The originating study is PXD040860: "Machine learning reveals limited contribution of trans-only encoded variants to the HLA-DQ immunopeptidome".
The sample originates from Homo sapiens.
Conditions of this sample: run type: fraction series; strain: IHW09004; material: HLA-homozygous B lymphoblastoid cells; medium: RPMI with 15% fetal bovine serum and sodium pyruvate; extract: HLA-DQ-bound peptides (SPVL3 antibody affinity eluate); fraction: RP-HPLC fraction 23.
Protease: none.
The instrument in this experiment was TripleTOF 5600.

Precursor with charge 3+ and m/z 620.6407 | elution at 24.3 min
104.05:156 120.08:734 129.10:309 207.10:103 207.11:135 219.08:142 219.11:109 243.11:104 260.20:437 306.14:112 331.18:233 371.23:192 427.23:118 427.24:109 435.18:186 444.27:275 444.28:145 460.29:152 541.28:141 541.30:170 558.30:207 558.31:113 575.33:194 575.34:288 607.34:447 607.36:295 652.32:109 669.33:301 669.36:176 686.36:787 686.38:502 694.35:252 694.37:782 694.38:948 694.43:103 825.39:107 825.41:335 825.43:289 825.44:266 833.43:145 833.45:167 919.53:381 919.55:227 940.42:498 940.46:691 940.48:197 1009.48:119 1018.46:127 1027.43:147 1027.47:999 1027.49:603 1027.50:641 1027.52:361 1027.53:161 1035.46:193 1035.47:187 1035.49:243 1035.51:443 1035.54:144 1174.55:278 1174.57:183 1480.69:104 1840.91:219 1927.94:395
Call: KMALNQFSDMSFAEIK, probability 99%
Modifications: none | Precursor error: +2.4 ppm | Backbone bonds with an ion: 10 of 15 | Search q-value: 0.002 | Source protein: Pro-cathepsin H (CTSH, P09668) | Protein positions: 76-91 | Order not fixed by the main ion series: K1-A3, F12-E14, I15-K16
Peak annotations: 104.05 (immonium M), 120.08 (immonium F), 129.10 (y(1)-H2O), 219.08 (internal MS), 219.11 (internal FA), 243.11 (b(2)-NH3), 260.20 (y(2)), 306.14 (internal SFA), 331.18 (b(3)), 371.23 (y(3)-H2O), 427.23 (internal ALNQ), 427.24 (b(4)-NH3), 435.18 (internal SFAE), 444.27 (b(4)), 541.28 (b(5)-NH3), 558.30 (b(5)), 607.34 (y(5)), 669.33 (b(6)-NH3), 686.36 (b(6)), 694.38 (y(6)), 825.41 (y(7)), 833.43 (b(7)), 940.46 (y(8)), 1009.48 (y(9)-H2O), 1018.46 (b(9)-NH3), 1027.47 (y(9)), 1035.49 (b(9)), 1174.55 (y(10))